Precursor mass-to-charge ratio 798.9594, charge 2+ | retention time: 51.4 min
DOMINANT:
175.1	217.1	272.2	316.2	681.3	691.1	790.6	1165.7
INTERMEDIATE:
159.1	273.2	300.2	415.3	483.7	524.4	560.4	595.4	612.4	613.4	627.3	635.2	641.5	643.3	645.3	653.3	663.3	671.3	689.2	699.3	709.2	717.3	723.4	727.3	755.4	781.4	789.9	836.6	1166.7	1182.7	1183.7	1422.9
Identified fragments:
m/z 175.1: y1 +R
m/z 612.4: y5
m/z 483.7: y8^2+ +ILQ
m/z 1182.7: y10 +SE
m/z 641.5: y11^2+ +V
m/z 691.1: y12^2+ +V
m/z 755.4: y13^2+ +E
m/z 217.1: b2 +SE
m/z 316.2: b3 +V
m/z 415.3: b4 +V
m/z 1422.9: b13
m/z 524.4: y4-NH3
m/z 723.4: y6-NH3
m/z 1165.7: y10-NH3
m/z 613.4: b6-H2O
m/z 789.9: precursor-H2O^2+
m/z 1166.7: y10-NH3 iso1
Interpretation: SEVVSEILQAPLRR
Confidence in the match: very strong
PTMs: none
Calculated mass: 1595.8995 Da
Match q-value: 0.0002
Source protein: Dynamin-type G domain-containing protein (Tb07.22O10.400, Q57XN3)
Protein positions: 397-410
Protein's organism: Trypanosoma brucei

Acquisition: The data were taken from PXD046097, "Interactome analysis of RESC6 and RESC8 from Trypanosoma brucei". Derived from Trypanosoma brucei. The sample: strain: procyclic form 29-13; material: mitochondrial extract; extract: streptavidin pulldown of biotinylated proteins; genotype: RESC6-TurboID, RESC14 RNAi. The peptides result from digestion with trypsin. MS instrument: Orbitrap Fusion Lumos | fragmentation: HCD. Fragments were measured at unit resolution, so match them within 0.5 m/z.